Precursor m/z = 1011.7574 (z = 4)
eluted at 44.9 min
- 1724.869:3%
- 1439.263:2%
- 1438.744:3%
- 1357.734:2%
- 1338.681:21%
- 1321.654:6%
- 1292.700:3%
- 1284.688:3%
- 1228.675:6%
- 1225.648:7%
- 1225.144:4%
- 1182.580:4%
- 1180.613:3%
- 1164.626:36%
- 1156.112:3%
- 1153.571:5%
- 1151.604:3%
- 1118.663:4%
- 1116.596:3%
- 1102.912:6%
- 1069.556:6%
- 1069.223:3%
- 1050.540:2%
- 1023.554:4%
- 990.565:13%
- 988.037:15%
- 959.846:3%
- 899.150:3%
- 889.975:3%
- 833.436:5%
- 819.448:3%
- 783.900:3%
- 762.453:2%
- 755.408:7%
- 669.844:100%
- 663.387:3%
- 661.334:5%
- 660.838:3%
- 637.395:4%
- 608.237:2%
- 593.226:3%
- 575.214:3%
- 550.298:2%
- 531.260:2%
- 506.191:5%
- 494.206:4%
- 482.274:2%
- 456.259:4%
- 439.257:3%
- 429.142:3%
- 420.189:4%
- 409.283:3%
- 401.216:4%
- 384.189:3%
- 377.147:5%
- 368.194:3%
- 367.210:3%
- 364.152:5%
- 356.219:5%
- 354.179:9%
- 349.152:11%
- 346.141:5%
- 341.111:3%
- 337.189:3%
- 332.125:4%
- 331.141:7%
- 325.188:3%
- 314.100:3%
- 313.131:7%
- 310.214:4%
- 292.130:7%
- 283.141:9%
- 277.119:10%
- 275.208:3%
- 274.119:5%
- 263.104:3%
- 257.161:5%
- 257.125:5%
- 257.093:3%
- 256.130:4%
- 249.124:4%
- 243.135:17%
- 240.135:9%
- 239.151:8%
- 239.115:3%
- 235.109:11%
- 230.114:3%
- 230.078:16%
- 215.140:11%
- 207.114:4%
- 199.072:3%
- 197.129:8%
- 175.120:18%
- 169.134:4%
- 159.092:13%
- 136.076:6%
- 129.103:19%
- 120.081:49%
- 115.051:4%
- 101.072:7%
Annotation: 101.072 [Q immonium], 115.051 [b2], 120.081 [F immonium], 136.076 [Y immonium], 159.092 [W immonium], 169.134 [internal PV-CO], 175.120 [y1], 197.129 [internal PV], 207.114 [internal SF-CO], 230.078 [b3], 235.109 [internal SF], 249.124 [internal FE-CO], 257.125 [internal QQ], 257.161 [internal QK], 263.104 [internal N(deam)F], 274.119 [internal SW], 277.119 [internal FE], 283.141 [internal PGQ], 292.130 [internal YQ], 310.214 [internal PVL], 313.131 [internal GSW-H2O], 331.141 [internal GSW], 346.141 [internal FES-H2O], 349.152 [a4], 354.179 [internal PGQA], 364.152 [internal FES], 377.147 [b4], 384.189 [y3-NH3], 401.216 [y3], 409.283 [internal PVLV], 420.189 [internal YQQ], 456.259 [y8 2+], 482.274 [internal QQKP], 494.206 [internal GSWY], 506.191 [b5], 550.298 [internal PGQAPV], 575.214 [b6-H2O], 593.226 [b6], 637.395 [internal PVLVID], 660.838 [y12-H2O 2+], 661.334 [y12-NH3 2+], 669.844 [y12 2+], 755.408 [y7], 783.900 [y14 2+], 819.448 [y23 3+], 833.436 [y15 2+], 889.975 [y16 2+], 988.037 [y18 2+], 1023.554 [y19 2+], 1069.223 [y29 3+], 1069.556 [y29 3+ isotope], 1156.112 [y22-NH3 2+], 1164.626 [y22 2+], 1228.675 [y23 2+], 1292.700 [y24 2+], 1321.654 [y12-NH3], 1338.681 [y12]
Proposed peptide: GGN(deam)FESFVGSWYQQKPGQAPVLVIDPSNERPSGIPER, very high
Mass error: +4.7 ppm
Matched intensity: 72%
Cleavages seen: 19 of 36
Neutral mass: 4043.000 Da
Order not shown by the fragments: F7-V8, G9-Q13, P16-Q18, P20-V21, I24-D25, P26-E29, P31-I34, P35-E36

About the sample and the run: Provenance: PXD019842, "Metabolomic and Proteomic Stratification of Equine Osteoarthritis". Sample origin: Equus caballus. Sample conditions: material: synovial fluid; extract: native (no depletion). Cleaved with trypsin. Instrument of acquisition: Q Exactive.